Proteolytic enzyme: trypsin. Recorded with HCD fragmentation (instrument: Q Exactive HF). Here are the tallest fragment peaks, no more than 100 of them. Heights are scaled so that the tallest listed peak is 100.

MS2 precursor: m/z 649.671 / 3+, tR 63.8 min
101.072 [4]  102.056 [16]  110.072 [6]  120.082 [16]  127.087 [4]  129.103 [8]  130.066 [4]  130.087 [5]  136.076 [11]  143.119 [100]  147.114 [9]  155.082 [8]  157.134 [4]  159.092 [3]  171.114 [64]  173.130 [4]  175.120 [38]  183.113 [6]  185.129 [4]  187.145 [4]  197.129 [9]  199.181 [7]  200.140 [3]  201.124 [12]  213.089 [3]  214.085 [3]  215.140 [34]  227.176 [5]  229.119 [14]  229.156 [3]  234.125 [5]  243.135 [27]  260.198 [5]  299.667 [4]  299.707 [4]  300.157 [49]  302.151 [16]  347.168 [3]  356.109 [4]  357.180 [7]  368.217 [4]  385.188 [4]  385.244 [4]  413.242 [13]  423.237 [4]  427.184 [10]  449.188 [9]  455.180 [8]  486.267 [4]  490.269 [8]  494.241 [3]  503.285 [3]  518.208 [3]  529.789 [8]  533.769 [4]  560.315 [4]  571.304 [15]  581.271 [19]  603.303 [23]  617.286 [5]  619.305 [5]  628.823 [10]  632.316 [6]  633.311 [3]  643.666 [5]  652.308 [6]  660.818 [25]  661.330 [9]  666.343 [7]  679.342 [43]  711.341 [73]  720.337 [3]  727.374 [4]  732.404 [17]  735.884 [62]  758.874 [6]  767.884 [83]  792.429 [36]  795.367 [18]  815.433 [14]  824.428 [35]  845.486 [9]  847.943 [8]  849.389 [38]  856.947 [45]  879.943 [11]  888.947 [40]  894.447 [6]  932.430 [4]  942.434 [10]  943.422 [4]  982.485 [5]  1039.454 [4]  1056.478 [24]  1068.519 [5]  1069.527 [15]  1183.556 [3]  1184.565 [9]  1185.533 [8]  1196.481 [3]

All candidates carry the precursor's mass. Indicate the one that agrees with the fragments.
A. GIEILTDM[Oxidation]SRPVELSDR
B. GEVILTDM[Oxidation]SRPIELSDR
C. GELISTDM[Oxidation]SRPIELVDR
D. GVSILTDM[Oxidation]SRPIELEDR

A, i.e. GIEILTDM[Oxidation]SRPVELSDR. Tally of matched b and y ions: 15 for A, 3 for B, 5 for C and 1 for D.

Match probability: 99%
Peak labels: imm(E) = 102.056, a2 = 143.119, b2 = 171.114, internal LS-CO = 173.130, y1 = 175.120, internal LS-H2O = 183.113, internal LT-CO = 187.145, internal PV = 197.129, internal IL-CO = 199.181, internal LS = 201.124, internal LT = 215.140, internal IL = 227.176, internal VE = 229.119, b3 = 300.157, a4 = 385.244, b4 = 413.242, y8²⁺ = 486.267, y4 = 490.269, y9²⁺ = 529.789, y10-CH4SO²⁺ = 571.304, y10²⁺ = 603.303, y5 = 619.305, y11-CH4SO²⁺ = 628.823, precursor-H2O³⁺ = 643.666, y11-NH3²⁺ = 652.308, y11²⁺ = 660.818, y12-CH4SO²⁺ = 679.342, y12²⁺ = 711.341, y13-CH4SO²⁺ = 735.884, y13-H2O²⁺ = 758.874, y13²⁺ = 767.884, y14-CH4SO²⁺ = 792.429, y7 = 815.433, y14²⁺ = 824.428, y15-CH4SO²⁺ = 856.947, y15-H2O²⁺ = 879.943, y15²⁺ = 888.947
Probably mixed in: IENFDVSFGDR/2 at m/z 649.81, with b2 = 243.135, y3 = 347.168, b3 = 357.180, y4 = 494.241, y5 = 581.271, y7 = 795.367, y8 = 942.434, y9 = 1056.478